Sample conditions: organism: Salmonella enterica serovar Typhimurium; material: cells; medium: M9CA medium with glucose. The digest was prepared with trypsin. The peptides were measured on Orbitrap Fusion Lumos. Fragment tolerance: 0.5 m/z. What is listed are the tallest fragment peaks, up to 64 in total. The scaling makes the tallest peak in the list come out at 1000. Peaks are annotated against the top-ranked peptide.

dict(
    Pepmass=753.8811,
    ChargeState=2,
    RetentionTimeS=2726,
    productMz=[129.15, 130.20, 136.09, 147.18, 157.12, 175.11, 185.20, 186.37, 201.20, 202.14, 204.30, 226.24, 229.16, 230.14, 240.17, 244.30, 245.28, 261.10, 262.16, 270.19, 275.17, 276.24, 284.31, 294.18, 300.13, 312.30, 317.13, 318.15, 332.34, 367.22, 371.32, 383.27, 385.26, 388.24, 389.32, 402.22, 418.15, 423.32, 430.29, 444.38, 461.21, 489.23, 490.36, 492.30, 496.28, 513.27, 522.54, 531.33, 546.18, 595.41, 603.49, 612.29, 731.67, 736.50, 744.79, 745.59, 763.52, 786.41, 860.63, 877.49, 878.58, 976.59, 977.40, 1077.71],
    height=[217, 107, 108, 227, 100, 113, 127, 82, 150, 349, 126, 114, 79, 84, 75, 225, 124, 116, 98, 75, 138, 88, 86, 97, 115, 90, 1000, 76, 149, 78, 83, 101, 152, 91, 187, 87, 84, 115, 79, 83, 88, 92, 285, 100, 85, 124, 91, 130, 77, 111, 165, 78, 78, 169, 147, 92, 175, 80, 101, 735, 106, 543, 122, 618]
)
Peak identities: [(147.18, "y1"), (332.34, "y2"), (389.32, "y3"), (490.36, "y4"), (603.49, "y5"), (763.52, "y6"), (877.49, "y7"), (976.59, "y8"), (1077.71, "y9"), (202.14, "b2"), (317.13, "b3"), (430.29, "b4"), (531.33, "b5"), (129.15, "y1-H2O"), (371.32, "y3-H2O"), (185.20, "b2-NH3"), (300.13, "b3-NH3"), (513.27, "b5-H2O"), (612.29, "b6-H2O"), (402.22, "a4"), (878.58, "y7 M+1"), (977.40, "y8 M+1")]
Interpretation: SNDLTVNC(cam)LTGK(cam)K [0.70]